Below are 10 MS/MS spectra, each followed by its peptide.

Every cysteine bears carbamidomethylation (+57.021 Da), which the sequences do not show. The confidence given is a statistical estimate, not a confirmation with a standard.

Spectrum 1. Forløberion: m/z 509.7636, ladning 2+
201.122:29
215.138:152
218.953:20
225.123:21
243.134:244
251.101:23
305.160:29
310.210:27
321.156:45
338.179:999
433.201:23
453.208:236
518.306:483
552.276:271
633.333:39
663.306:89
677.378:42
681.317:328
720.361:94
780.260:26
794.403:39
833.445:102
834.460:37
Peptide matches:
1) [-17.0265]-QILEVDYR - confident, 99%
Matched intensity: 72%
What each peak is: y2 = 338.179, y5 = 681.317, y4 = 552.276, int LE = 243.134, y3 = 453.208, int LE-28 = 215.138, y5-18 = 663.306, y2-17 = 321.156, y6 = 794.403, a3 = 310.210, b2 = 225.123

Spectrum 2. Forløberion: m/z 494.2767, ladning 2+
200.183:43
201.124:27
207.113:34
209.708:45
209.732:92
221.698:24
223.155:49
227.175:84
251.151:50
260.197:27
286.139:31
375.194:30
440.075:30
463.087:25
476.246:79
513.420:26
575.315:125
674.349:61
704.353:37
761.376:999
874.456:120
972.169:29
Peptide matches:
1) IIGEVTAER - confident, 99%
Matched intensity: 74%
What each peak is: y7 = 761.376, y5 = 575.315, y8 = 874.456, b2 = 227.175, y4 = 476.246, y6 = 704.353, int GEV = 286.139, y3 = 375.194, int VT = 201.124

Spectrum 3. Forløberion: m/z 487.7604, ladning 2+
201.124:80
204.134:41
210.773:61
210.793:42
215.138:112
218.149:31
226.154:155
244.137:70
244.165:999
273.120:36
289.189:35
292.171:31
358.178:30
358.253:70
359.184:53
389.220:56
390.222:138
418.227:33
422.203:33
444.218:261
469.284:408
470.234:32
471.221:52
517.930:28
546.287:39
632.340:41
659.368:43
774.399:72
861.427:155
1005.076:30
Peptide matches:
1) LSDLQEAAK - probable, 90%
Matched intensity: 15%
What each peak is: y8 = 861.427, b2 = 201.124, y7 = 774.399, y6 = 659.368, y5 = 546.287, y3 = 289.189, y4 = 418.227, y2 = 218.149

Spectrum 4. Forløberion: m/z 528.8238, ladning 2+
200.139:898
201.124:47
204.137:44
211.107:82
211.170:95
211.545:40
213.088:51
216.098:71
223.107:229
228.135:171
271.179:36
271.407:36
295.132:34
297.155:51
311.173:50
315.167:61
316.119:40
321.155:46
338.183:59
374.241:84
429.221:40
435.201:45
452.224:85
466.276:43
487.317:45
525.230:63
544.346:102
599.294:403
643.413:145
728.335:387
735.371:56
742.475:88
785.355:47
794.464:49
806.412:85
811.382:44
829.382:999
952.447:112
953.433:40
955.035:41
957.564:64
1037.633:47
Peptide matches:
1) VSQVVGIGAVK - probable, 90%
Matched intensity: 12%
What each peak is: y7 = 643.413, y6 = 544.346, y8 = 742.475, y4 = 374.241, y10 = 957.564, b3 = 315.167, b3-18 = 297.155, y5 = 487.317

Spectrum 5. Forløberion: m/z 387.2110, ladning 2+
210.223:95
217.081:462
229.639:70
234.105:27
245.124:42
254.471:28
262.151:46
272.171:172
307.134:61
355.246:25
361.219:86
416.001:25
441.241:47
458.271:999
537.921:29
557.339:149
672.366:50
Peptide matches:
1) TDVPVSR - confident, 99%
Matched intensity: 81%
What each peak is: y4 = 458.271, b2 = 217.081, y5 = 557.339, y3 = 361.219, y4^2 = 229.639, y6 = 672.366, y4-17 = 441.241, y2 = 262.151, y2-17 = 245.124

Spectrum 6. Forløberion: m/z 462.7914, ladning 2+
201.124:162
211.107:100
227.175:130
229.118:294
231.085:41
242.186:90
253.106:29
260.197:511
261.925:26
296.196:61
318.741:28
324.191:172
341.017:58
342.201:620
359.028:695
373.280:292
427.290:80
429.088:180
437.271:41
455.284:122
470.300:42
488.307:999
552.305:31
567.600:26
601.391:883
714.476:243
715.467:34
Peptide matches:
1) [-17.0265]-QVLLDLLK - confident, 99%
Matched intensity: 80%
What each peak is: y4 = 488.307, y5 = 601.391, int LLD = 342.201, y2 = 260.197, int LD = 229.118, y3 = 373.280, y6 = 714.476, b3 = 324.191, int LD-28 = 201.124, int LL = 227.175, int LLDL = 455.284, b2 = 211.107, y2-18 = 242.186, a3 = 296.196, y4-18 = 470.300, b4 = 437.271, b5 = 552.305

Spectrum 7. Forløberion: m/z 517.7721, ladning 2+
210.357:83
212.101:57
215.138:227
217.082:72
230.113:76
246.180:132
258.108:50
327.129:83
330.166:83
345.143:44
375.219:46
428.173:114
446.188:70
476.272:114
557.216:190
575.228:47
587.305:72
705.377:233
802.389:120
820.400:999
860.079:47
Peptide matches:
1) TIDTQTEVK - confident, 99%
Matched intensity: 78%
What each peak is: y7 = 820.400, y6 = 705.377, b2 = 215.138, y2 = 246.180, y7-18 = 802.389, y4 = 476.272, b3 = 330.166, int TQ = 230.113, int DT = 217.082, y5-17 = 587.305, int DTQT = 446.188, int TQ-18 = 212.101, y3 = 375.219

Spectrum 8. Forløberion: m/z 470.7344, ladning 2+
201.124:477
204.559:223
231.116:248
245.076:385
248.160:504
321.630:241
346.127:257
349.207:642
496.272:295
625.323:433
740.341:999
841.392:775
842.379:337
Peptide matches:
1) VTDEFTTK - confident, 99%
Matched intensity: 78%
What each peak is: y6 = 740.341, y7 = 841.392, y3 = 349.207, y2 = 248.160, b2 = 201.124, y5 = 625.323, int DE = 245.076, y4 = 496.272

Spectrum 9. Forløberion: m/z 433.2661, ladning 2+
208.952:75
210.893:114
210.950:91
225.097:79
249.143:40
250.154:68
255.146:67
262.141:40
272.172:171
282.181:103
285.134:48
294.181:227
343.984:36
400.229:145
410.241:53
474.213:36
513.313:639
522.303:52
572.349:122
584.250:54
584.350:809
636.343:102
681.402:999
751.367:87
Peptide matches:
1) LAPAIQPR - confident, 99%
Matched intensity: 70%
What each peak is: y6 = 681.402, y5 = 584.350, y4 = 513.313, y2 = 272.172, y3 = 400.229, b3 = 282.181, y2-17 = 255.146, int PAIQ = 410.241

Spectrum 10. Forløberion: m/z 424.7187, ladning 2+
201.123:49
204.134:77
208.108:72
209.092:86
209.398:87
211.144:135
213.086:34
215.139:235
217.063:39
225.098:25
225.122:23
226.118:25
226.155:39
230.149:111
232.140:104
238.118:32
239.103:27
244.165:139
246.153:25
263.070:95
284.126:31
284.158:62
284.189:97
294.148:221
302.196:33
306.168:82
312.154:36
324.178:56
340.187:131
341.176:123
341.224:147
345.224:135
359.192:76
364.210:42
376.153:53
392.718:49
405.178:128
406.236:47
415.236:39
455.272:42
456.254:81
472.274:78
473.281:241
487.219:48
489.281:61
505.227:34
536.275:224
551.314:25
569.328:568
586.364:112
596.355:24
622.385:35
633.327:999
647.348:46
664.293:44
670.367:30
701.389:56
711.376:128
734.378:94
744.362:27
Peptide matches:
1) M[+15.9949]DIQLGR - probable, 90%
Matched intensity: 17%
What each peak is: y4 = 473.281, y3 = 345.224, y5 = 586.364, y2 = 232.140, b2 = 263.070, y4-17 = 456.254, y6 = 701.389, b3 = 376.153, precursor-64^2 = 392.718, y4-18 = 455.272, b3-64 = 312.154

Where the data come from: Organisms in this study: Synechococcus sp. and Picosynechococcus sp. PCC 7002. Conditions of this sample: strain: PCC 7002; material: cells; medium: A+ medium, 37 °C, continuous light; treatment: biotin-phenol 2.5 mM 30 min then H2O2 10 mM 1 min (APEX2 labelling); extract: streptavidin enrichment of biotinylated proteins, on-bead trypsin digest. The peptides come from proteins digested with trypsin. Spectrometer: Q Exactive HF-X. Fragments with a clear isotope pattern were recalculated as singly charged ions.